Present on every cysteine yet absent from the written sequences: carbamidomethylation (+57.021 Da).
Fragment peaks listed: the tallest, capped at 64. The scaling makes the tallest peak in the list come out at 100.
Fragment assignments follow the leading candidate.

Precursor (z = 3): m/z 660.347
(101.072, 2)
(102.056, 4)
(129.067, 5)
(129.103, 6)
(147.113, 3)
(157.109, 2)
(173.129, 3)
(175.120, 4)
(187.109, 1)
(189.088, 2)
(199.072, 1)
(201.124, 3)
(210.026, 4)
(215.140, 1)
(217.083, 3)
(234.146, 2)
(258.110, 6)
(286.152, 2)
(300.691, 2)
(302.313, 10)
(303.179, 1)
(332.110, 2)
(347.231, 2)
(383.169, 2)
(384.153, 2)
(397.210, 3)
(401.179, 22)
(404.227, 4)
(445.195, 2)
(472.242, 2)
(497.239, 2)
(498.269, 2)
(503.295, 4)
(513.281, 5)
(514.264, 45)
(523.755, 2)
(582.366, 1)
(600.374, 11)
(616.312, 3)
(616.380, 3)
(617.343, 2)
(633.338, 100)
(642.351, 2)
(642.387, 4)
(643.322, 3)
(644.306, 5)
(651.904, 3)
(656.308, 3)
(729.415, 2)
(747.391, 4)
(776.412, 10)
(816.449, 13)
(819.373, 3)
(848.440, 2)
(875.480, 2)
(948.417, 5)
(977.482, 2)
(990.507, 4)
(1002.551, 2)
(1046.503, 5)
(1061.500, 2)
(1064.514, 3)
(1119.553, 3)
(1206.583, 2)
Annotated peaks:
- 147.113: y1
- 347.231: y3
- 600.374: y6
- 300.691: y6²⁺
- 729.415: y7
- 816.449: y8
- 1002.551: y10
- 747.391: b7
- 848.440: b8
- 977.482: b9
- 1064.514: b10
- 129.103: y1-H2O
- 215.140: y4-NH3²⁺
- 582.366: y6-H2O
- 1046.503: b10-H2O
- 523.755: b10-H2O²⁺
- 102.056: Imm-E
What it could be: {"KTSTESLTESVSEPGVTVK": 0.90}
Modifications: none; Monoisotopic mass: 1978.0106 Da; Share of listed intensity explained: 17%; Backbone bonds with an ion: 9 of 18; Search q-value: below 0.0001; Protein match: DNA ligase (LIG1, A0A3S5ZPU0); Organism: Bos taurus; Observed mass: 1978.019 Da; Residues whose order the peaks leave open: K1-L7, P14-V16, T17-V18

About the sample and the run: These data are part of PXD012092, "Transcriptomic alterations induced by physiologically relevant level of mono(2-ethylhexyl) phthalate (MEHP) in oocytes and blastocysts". The sample comes from Bos taurus. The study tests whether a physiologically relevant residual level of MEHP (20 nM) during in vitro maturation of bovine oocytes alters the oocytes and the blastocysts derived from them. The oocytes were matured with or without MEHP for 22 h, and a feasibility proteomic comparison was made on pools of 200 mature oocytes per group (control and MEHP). Conditions of this sample: material: in vitro matured oocytes (pool of 200). The enzyme used for digestion was trypsin. Spectra from Q Exactive.